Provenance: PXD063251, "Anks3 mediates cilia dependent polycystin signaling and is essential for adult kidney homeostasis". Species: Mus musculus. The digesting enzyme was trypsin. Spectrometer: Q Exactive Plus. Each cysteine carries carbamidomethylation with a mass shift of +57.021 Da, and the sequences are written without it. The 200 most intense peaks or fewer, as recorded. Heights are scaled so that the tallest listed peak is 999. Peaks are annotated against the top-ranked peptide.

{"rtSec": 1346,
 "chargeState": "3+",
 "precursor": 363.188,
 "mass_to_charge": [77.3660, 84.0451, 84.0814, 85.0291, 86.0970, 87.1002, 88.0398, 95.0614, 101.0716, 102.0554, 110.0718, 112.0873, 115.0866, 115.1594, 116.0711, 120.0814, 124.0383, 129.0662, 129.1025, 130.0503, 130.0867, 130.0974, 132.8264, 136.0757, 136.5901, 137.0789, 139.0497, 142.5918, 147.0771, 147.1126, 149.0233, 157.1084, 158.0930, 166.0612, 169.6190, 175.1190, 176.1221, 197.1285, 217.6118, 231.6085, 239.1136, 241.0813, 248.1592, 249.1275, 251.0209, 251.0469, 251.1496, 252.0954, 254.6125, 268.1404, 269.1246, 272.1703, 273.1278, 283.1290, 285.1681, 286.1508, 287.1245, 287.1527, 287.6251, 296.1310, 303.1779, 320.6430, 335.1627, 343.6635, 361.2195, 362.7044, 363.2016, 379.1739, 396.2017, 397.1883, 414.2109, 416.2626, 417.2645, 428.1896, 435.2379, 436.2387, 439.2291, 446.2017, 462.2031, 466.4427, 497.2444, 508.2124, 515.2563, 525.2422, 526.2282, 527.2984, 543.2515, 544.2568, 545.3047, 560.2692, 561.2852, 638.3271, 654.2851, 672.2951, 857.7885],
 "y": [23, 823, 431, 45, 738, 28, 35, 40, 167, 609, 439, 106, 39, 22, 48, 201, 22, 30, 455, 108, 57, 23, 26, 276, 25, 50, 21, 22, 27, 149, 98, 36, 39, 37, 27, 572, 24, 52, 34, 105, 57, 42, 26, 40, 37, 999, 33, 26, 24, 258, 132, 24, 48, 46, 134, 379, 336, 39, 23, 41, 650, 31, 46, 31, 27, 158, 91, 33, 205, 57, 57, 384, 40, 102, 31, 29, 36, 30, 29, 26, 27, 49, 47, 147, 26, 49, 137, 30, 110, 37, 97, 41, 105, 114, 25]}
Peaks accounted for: 175.1190: y1 +R, 303.1779: y2 +Q, 416.2626: y3 +L, 545.3047: y4 +E, 286.1508: b2 +ER, 414.2109: b3 +Q, 543.2515: b4 +E, 672.2951: b5 +E, 157.1084: y1-H2O, 158.0930: y1-NH3, 285.1681: y2-H2O, 527.2984: y4-H2O, 268.1404: b2-H2O, 269.1246: b2-NH3, 396.2017: b3-H2O, 525.2422: b4-H2O, 526.2282: b4-NH3, 654.2851: b5-H2O, 102.0554: a1, 515.2563: a4, 84.0451: imm. E-H2O, 86.0970: imm. L/I, 101.0716: imm. Q, 112.0873: imm. R-NH3, 87.1002: imm. L/I M+1, 176.1221: y1 M+1, 287.1527: b2 M+1, 417.2645: y3 M+1, 544.2568: b4 M+1
Peptide call: ERQEELQR, probability 0.99
PTMs: none; Formula: C43H74N16O17; Calculated monoisotopic mass: 1086.5418 Da; Explained intensity: 52%; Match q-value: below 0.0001; Neutral mass: 1086.542 Da